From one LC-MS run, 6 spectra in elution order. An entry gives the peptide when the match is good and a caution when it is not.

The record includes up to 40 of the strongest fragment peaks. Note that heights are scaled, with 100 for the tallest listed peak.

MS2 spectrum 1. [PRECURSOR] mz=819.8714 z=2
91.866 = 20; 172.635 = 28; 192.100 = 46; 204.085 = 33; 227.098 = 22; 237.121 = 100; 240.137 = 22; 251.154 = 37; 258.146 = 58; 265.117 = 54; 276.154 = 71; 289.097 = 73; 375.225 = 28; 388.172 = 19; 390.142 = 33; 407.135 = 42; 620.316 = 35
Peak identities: 276.154 -> y2 | 375.225 -> y3 | 620.316 -> y6 | 265.117 -> b2 | 258.146 -> y2-H2O | 407.135 -> b3-H2O | 237.121 -> a2 | 289.097 -> C(+57.02)Q internal | 390.142 -> TC(+57.02)Q internal
Assignment: YTC(+57.02)QVTHEGSTVEK (60%)
Observed mass: 1637.728 Da

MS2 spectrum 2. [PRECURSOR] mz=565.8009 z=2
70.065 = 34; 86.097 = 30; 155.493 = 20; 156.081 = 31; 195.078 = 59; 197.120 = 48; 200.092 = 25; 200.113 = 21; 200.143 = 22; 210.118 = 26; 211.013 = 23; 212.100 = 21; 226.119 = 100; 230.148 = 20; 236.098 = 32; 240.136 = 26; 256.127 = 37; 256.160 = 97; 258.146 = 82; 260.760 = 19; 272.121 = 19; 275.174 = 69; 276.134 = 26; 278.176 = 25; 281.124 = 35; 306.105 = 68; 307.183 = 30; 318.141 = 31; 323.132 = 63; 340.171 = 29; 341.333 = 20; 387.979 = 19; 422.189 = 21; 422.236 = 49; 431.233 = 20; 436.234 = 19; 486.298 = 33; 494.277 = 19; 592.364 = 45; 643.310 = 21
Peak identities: none made
Assignment: no confident match
Observed mass: 1129.587 Da

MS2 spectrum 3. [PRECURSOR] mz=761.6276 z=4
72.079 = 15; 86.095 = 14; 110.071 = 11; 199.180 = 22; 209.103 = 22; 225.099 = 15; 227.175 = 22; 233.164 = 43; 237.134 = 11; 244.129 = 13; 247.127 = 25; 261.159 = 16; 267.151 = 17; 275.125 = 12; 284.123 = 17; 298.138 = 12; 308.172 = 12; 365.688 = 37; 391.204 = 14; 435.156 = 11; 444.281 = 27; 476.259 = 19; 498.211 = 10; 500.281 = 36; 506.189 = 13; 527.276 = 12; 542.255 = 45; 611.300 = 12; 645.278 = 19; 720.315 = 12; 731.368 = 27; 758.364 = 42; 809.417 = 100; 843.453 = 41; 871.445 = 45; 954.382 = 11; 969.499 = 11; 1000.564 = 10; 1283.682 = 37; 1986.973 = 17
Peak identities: 247.127 -> y2 | 542.255 -> y5 | 809.417 -> y8 | 261.159 -> b2 | 645.278 -> b5 | 758.364 -> b6 | 871.445 -> b7 | 1986.973 -> b17 | 527.276 -> b9-H2O++ | 233.164 -> a2 | 843.453 -> a7 | 199.180 -> LL-CO internal | 209.103 -> HA internal | 225.099 -> SH internal | 227.175 -> LL internal | 237.134 -> VH internal | 275.125 -> HH internal | 298.138 -> PAE internal | 308.172 -> AVH internal | 435.156 -> C(+57.02)HH internal | 476.259 -> PAVHA internal | 498.211 -> LSHC(+57.02) internal | 506.189 -> AC(+57.02)HH internal | 72.079 -> V immonium | 86.095 -> L/I immonium | 110.071 -> H immonium
Assignment: FLSHC(+57.02)LLVTLAC(+57.02)HHPAEFTPAVHASLD (90%)
Error: -1.0 ppm; Cleavages seen: 8 of 26; Observed mass: 3042.481 Da

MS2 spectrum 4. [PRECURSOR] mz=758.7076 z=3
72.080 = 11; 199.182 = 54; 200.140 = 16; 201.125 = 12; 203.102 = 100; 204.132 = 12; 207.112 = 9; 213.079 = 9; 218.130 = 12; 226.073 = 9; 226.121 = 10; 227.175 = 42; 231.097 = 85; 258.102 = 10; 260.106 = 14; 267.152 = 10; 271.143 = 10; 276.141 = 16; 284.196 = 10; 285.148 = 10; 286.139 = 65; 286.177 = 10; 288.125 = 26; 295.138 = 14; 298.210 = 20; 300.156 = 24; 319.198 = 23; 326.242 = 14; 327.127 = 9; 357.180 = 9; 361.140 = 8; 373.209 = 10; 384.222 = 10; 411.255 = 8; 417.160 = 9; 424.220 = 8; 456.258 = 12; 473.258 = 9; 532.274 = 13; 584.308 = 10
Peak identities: 319.198 -> y3 | 456.258 -> y4 | 584.308 -> y5 | 231.097 -> b2 | 288.125 -> b3 | 417.160 -> b4 | 203.102 -> a2 | 284.196 -> LLG internal | 72.080 -> V immonium
Assignment: TEGEDPSLLGLMQGYVQHATK (60%)
Observed mass: 2273.101 Da

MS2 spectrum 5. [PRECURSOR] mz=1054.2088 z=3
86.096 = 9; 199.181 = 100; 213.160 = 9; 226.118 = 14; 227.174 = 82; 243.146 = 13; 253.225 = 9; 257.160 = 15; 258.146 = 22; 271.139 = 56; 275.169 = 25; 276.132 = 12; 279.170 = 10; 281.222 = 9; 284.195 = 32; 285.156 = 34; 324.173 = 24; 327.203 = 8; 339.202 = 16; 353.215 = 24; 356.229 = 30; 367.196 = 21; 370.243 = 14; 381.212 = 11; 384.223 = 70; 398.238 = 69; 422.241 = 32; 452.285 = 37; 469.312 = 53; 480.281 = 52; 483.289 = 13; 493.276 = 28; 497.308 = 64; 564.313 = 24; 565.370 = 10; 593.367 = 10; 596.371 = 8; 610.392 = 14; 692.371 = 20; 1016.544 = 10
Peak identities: 275.169 -> y2 | 422.241 -> y3 | 493.276 -> y4 | 564.313 -> y5 | 692.371 -> y6 | 1016.544 -> y9 | 227.174 -> b2 | 284.195 -> b3 | 398.238 -> b4 | 497.308 -> b5 | 610.392 -> b6 | 257.160 -> y2-H2O | 258.146 -> y2-NH3 | 381.212 -> b4-NH3 | 480.281 -> b5-NH3 | 593.367 -> b6-NH3 | 199.181 -> a2 | 370.243 -> a4 | 469.312 -> a5 | 213.160 -> VL internal | 226.118 -> PQ internal | 271.139 -> GNV internal | 276.132 -> FQ internal | 285.156 -> LGN internal | 327.203 -> NVL internal | 384.223 -> LGNV internal | 86.096 -> L/I immonium
Assignment: LLGNVLVC(+57.02)VLAHHFGHDFN(+0.98)PQVQAAFQK (60%); alternatively LLGNVLVC(+57.02)VLAHHFGHDFNPQ(+0.98)VQAAFQK (10%); alternatively LLGNVLVC(+57.02)VLAHHFGHDFNPQVQAAFQK via the M+1 peak (5%)
Observed mass: 3159.605 Da

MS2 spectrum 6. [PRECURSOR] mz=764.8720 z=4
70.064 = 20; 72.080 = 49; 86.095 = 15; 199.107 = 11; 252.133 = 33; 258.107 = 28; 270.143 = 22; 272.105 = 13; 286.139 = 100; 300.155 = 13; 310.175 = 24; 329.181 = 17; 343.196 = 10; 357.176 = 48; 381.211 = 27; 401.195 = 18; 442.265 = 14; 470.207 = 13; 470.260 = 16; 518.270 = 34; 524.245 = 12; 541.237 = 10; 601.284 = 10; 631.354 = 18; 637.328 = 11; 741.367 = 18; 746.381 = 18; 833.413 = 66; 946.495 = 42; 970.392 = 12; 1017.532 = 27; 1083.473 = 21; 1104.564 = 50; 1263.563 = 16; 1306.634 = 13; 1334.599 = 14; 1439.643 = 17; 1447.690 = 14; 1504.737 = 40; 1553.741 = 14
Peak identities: 310.175 -> y2 | 381.211 -> y3 | 518.270 -> y4 | 631.354 -> y5 | 746.381 -> y6 | 833.413 -> y7 | 946.495 -> y8 | 1017.532 -> y9 | 1104.564 -> y10 | 1306.634 -> y12 | 1504.737 -> y14 | 286.139 -> b3 | 357.176 -> b4 | 470.260 -> b5 | 1439.643 -> b14 | 329.181 -> a4 | 442.265 -> a5 | 199.107 -> PT internal | 252.133 -> PTA-H2O internal | 258.107 -> ADA internal | 270.143 -> PTA internal | 300.155 -> DAL internal | 70.064 -> P immonium | 72.080 -> V immonium | 86.095 -> L/I immonium
Assignment: VADALTQ(+0.98)AVAHMDDLPTAMSALSDLHAYK (80%)
Observed mass: 3055.459 Da

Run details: The proteins had been digested by trypsin. Tandem mass spectra were obtained on timsTOF HT.